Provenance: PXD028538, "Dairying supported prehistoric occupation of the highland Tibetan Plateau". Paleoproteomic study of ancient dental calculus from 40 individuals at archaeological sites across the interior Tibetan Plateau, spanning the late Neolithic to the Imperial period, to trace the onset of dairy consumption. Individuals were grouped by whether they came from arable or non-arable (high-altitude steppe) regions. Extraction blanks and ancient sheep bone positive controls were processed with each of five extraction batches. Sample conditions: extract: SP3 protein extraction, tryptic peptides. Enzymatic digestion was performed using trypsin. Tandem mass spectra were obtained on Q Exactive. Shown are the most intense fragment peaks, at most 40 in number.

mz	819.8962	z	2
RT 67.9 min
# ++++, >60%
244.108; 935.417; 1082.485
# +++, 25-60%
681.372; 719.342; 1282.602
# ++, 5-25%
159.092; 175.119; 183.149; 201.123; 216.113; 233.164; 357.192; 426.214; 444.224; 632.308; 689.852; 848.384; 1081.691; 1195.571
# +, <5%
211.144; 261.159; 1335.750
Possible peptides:
#1 GWISLFSESTNAGNR	99%
Elemental formula: C71H107N21O24; Precursor error: -1.2 ppm; Bond coverage: 9 of 14; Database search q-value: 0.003; Neutral mass: 1637.778 Da; Order not shown by the fragments: G1-W2, T10-N14
Explained peaks: 159.092 -> imm(W) | 175.119 -> y1 | 201.123 -> int. IS | 216.113 -> a2 | 233.164 -> int. LF-CO | 244.108 -> b2 | 261.159 -> int. LF | 357.192 -> b3 | 426.214 -> b4-H2O | 444.224 -> b4 | 632.308 -> y6 | 719.342 -> y7 | 848.384 -> y8 | 935.417 -> y9 | 1082.485 -> y10 | 1195.571 -> y11 | 1282.602 -> y12